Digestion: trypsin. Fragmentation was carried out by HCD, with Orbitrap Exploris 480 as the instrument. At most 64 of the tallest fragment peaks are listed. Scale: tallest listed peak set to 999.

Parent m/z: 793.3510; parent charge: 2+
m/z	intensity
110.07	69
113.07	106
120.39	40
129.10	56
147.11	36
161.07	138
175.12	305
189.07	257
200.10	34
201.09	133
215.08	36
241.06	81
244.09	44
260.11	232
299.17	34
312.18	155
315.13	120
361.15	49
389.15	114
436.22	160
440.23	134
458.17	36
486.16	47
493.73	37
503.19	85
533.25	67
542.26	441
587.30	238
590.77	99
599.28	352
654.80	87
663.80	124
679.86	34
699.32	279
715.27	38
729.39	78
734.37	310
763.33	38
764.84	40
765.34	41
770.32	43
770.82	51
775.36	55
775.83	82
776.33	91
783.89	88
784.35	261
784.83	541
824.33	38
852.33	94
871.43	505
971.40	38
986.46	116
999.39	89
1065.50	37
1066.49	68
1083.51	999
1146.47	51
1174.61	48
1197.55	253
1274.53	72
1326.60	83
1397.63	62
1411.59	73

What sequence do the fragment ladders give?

The precursor appears at m/z 793.3510 with charge 2+; its neutral mass is 1584.687 Da.

y series, read from the C-terminus, beginning at water plus a proton (19.018):
y1 175.12: +156.10 = R
y2 312.18: +137.06 = H
y3 440.23: +128.05 = Q
y4 587.30: +147.07 = F
y5 734.37: +147.07 = F
y6 871.43: +137.06 = H
y7 986.46: +115.03 = D
y8 1083.51: +97.05 = P
y9 1197.55: +114.04 = N
y10 1326.60: +129.05 = E
y11 1397.63: +71.03 = A
The whole peptide (MH+) lies 188.06 above the last y ion, matching possibly G + M, or S + T (order not shown)

b-ion series, N-terminus onward, starting at 1.007 (a proton):
b2 189.07: +188.06 = possibly G + M, or S + T (order not shown)
b3 260.11: +71.04 = A
b4 389.15: +129.04 = E
b5 503.19: +114.04 = N
b7 715.27: +212.08 = possibly D + P (order not shown)
b8 852.33: +137.06 = H
b9 999.39: +147.06 = F
b10 1146.47: +147.08 = F
b11 1274.53: +128.06 = Q
b12 1411.59: +137.06 = H
Delta (MH+ - H2O - last b): 156.09 = R

These steps get as far as <188.06>AENPDHFFQHR, leaving the gaps open.

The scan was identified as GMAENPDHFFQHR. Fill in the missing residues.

The gap of 188.06 is GM, calculated 188.062.
The whole peptide comes to 1584.689 Da, against 1584.687 measured.

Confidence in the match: 0.99
Labelled peaks:
- 110.07: immonium H
- 161.07: a2
- 175.12: y1
- 189.07: b2
- 201.09: int. AE
- 244.09: int. EN
- 260.11: b3
- 312.18: y2
- 315.13: int. AEN
- 361.15: a4
- 389.15: b4
- 436.22: y6^2
- 440.23: y3
- 486.16: b5-NH3
- 493.73: y7^2
- 503.19: b5
- 533.25: y8-H2O^2
- 542.26: y8^2
- 587.30: y4
- 590.77: y9-NH3^2
- 599.28: y9^2
- 654.80: y10-H2O^2
- 663.80: y10^2
- 699.32: y11^2
- 715.27: b7
- 734.37: y5
- 764.84: y12^2
- 765.34: y12^2 M+1
- 784.35: precursor-H2O^2
- 784.83: precursor-NH3^2
- 824.33: a8
- 852.33: b8
- 871.43: y6
- 971.40: a9
- 986.46: y7
- 999.39: b9
- 1065.50: y8-H2O
- 1066.49: y8-NH3
- 1083.51: y8
- 1146.47: b10
- 1197.55: y9
- 1274.53: b11
- 1326.60: y10
- 1397.63: y11
- 1411.59: b12